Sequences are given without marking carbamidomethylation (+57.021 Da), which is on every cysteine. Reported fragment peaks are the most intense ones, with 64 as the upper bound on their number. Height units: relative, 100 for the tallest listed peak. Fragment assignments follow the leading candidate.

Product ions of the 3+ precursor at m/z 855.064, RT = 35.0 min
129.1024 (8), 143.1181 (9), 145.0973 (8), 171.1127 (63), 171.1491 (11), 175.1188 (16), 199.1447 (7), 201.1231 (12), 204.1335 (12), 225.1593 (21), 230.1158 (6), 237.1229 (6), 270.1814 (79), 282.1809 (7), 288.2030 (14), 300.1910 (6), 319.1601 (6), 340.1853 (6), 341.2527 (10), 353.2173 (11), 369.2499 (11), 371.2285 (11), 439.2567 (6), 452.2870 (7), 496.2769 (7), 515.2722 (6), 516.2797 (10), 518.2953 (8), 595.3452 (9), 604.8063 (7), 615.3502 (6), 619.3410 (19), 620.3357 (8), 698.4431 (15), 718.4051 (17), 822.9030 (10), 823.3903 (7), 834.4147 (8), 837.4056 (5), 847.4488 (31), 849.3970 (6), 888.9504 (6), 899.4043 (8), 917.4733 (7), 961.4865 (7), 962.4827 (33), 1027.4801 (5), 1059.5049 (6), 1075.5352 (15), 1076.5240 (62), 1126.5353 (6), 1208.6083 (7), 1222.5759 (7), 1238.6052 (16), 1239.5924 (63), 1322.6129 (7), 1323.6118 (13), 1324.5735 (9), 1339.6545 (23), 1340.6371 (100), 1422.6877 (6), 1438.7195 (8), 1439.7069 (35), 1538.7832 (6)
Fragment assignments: none
Assignment: unassigned
Precursor neutral mass: 2562.170 Da

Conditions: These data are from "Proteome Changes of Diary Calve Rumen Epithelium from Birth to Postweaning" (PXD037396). The specimen is from Bos taurus. Sample conditions: strain: Holstein; material: rumen epithelium. Digestion enzyme: trypsin. The spectra come from Q Exactive HF, and fragmentation was by HCD.